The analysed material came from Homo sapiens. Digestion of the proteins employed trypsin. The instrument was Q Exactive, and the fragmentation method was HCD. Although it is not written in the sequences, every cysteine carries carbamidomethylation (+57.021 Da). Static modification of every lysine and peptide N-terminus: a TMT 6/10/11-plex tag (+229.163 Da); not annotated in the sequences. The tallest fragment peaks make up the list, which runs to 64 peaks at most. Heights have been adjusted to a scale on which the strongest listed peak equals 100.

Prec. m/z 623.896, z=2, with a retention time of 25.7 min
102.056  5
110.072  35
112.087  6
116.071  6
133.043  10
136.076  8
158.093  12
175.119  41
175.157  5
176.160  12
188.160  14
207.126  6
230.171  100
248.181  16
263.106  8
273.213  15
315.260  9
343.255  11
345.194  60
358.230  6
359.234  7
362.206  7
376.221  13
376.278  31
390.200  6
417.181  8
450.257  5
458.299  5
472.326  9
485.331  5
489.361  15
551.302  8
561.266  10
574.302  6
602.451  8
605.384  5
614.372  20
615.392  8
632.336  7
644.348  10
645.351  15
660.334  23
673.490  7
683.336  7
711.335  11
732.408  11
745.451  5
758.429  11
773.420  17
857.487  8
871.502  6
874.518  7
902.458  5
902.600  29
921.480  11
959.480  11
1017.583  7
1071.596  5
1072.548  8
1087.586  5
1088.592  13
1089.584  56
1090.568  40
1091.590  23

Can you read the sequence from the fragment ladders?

The precursor m/z of 623.896 at charge 2+ translates to a neutral mass of 1245.777 Da.

y series, read from the C-terminus, beginning at water plus a proton (19.018):
y1 376.278: +357.260 = K(+229.16)
y2 489.361: +113.083 = L/I
y3 602.451: +113.090 = L/I
y4 673.490: +71.039 = A
y6 902.600: +229.110 = perhaps Q + T (order unknown)
The last y ion falls 344.18 short of MH+, which corresponds to perhaps D, after taking off the terminal +229.16

Stepping through the b ions from the N-terminus, beginning from a proton (1.007):
b1 345.194: +344.187 = perhaps D, after taking off the terminal +229.16
b3 574.302: +229.108 = perhaps Q + T (order unknown)
b4 645.351: +71.049 = A
b5 758.429: +113.078 = L/I
b6 871.502: +113.073 = L/I
Delta mass, final b ion to full peptide (MH+ minus water): 357.27 = K(+229.16)

Result: (344.187 Da)(229.108 Da)ALLK, incomplete where a mass is shown. Leu and Ile weigh the same, so both are written L.

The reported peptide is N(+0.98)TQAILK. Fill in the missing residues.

344.187 Da is (+229.16)-N(+0.98), whose residues add up to 344.190.
229.108 Da is TQ, whose residues add up to 229.106.
Total: 1245.770 Da calculated, 1245.777 Da from the precursor.

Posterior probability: 0.98
Labelled peaks: 230.171 = intact tag; 345.194 = b1; 376.278 = y1; 472.326 = y2-NH3; 489.361 = y2; 574.302 = b3; 602.451 = y3; 615.392 = precursor-NH3²⁺; 645.351 = b4; 673.490 = y4; 758.429 = b5; 871.502 = b6; 902.600 = y6